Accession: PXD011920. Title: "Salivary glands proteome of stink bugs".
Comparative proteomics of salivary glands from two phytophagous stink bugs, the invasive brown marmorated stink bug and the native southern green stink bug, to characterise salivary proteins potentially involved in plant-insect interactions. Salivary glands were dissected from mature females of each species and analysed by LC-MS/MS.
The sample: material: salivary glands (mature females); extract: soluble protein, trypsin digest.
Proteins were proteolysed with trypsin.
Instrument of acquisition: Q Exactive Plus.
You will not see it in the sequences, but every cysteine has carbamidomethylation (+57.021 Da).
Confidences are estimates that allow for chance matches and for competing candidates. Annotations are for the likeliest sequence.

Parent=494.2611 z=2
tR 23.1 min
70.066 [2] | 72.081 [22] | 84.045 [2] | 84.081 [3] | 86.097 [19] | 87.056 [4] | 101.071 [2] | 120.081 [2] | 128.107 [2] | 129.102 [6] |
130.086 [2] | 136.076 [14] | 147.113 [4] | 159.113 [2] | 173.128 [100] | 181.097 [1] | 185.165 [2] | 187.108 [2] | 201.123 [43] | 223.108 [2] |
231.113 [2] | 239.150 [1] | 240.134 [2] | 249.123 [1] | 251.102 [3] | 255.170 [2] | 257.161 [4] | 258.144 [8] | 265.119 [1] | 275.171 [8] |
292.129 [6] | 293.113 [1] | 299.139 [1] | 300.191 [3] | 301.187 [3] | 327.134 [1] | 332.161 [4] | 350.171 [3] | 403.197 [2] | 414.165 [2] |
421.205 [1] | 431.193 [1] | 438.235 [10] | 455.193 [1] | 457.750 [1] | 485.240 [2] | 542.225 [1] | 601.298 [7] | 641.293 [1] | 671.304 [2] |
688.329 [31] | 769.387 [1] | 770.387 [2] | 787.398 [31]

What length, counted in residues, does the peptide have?
Residue count: 8.

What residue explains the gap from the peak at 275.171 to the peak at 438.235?
For a gap of 163.064, the match is tyrosine (Y), with residue mass 163.063.

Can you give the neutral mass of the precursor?
A neutral mass of 986.508 Da follows from (m/z − 1.00728) × 2.

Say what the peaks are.
173.128 [a2], 201.123 [b2], 688.329 [y5], 787.398 [y6], 72.081 [imm. V], 86.097 [imm. L/I], 136.076 [imm. Y], 438.235 [y3], 258.144 [y2-NH3], 275.171 [y2], 601.298 [y4], 292.129 [YQ internal], 129.102 [y1-H2O], 147.113 [y1], 257.161 [y2-H2O], 332.161 [VSY-H2O internal], 300.191 [b3], 251.102 [SY internal], 84.081 [imm. K-NH3], 350.171 [VSY internal], 414.165 [SYY internal], 187.108 [VS internal], 101.071 [imm. Q], 159.113 [VS-CO internal], 130.086 [y1-NH3], 84.045 [imm. Q-NH3], 223.108 [SY-CO internal], 671.304 [y5-NH3], 542.225 [SYYQ internal], 327.134 [YY internal], 455.193 [YYQ internal], 299.139 [YY-CO internal], 769.387 [y6-H2O], 421.205 [y3-NH3]

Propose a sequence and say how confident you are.
SLVSYYQK (very high, 99%)

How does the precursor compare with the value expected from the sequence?
The computed m/z is 494.2609; the error is therefore +0.4 ppm.

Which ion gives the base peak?
The peak at m/z 173.128 is assigned to a2, which represents the first 2 residues (SL), charge 1+, minus CO.

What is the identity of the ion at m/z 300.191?
Peak m/z 300.191 -> b3: the first 3 residues (SLV), charge 1+.